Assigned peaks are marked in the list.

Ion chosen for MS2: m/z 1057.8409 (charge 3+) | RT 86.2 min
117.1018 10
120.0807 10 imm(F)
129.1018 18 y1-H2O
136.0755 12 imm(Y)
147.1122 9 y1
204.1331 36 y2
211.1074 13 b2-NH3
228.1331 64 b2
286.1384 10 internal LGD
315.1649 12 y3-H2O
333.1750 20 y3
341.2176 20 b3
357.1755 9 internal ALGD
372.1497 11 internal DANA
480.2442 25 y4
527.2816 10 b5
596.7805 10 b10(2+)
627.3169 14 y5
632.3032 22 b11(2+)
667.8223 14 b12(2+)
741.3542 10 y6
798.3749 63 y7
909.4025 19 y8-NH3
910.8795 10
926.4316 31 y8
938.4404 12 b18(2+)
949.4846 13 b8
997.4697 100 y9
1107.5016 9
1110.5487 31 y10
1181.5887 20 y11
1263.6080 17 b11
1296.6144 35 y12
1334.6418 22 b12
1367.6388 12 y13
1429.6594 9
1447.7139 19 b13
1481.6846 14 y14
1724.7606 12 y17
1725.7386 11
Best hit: VQLADKYMNEAALGDANADAIAQGNFFEGK
Probability: 0.99
Modifications: none; Error: +0.9 ppm; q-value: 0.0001; Protein: Ribulose bisphosphate carboxylase/oxygenase activase, chloroplastic (AXG93_3242s1460, A0A176WIP6); Position in protein: 411-440; Species: Marchantia polymorpha; Order not shown by the fragments: V1-Q2, A4-D5, K6-M8, N9-E10, G14-A16

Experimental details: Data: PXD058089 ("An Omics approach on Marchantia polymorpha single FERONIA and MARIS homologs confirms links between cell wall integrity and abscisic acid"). Source species: Marchantia polymorpha. Sample details: run type: fraction series; material: thallus with rhizoids; pooled conditions: Tak-1, Tak-2, Mpfer-1, Mpmri-1; extract: strong cation exchange fractionation; fraction: SCX fraction 6. Proteolysis: trypsin. Peptides were fragmented with HCD and the spectra were recorded on Q Exactive Plus.